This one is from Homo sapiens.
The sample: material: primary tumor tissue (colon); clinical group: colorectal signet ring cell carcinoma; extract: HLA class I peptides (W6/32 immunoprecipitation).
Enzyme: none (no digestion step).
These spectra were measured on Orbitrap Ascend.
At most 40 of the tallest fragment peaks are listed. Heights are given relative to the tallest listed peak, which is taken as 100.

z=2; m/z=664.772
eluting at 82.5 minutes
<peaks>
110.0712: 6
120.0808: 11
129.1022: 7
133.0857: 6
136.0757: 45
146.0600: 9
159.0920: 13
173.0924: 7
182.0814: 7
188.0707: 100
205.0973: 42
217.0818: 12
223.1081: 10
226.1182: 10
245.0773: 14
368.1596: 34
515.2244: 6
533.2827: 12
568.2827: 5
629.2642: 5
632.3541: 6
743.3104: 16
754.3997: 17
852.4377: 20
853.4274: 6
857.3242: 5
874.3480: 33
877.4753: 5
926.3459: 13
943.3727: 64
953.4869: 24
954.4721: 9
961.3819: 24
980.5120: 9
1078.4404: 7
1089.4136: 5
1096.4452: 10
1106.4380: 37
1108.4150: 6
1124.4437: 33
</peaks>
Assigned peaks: y1 (205.0973); b3 (368.1596); b4 (515.2244); b5 (629.2642); b6 (743.3104); b7 (874.3480); b8 (961.3819); b9 (1124.4437); b7-NH3 (857.3242); b8-H2O (943.3727); b9-H2O (1106.4380); a9 (1096.4452); Imm-H (110.0712); Imm-F (120.0808); Imm-Y (136.0757); Imm-W (159.0920)
Rank 1: TEHFNNMSYW
Estimated confidence: 99%
Other candidates: -
Monoisotopic mass: 1327.5292 Da; Share of listed intensity explained: 54%; Bond coverage: 7 of 9; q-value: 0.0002; Measured neutral mass: 1327.529 Da; Order not fixed by the main ion series: T1-H3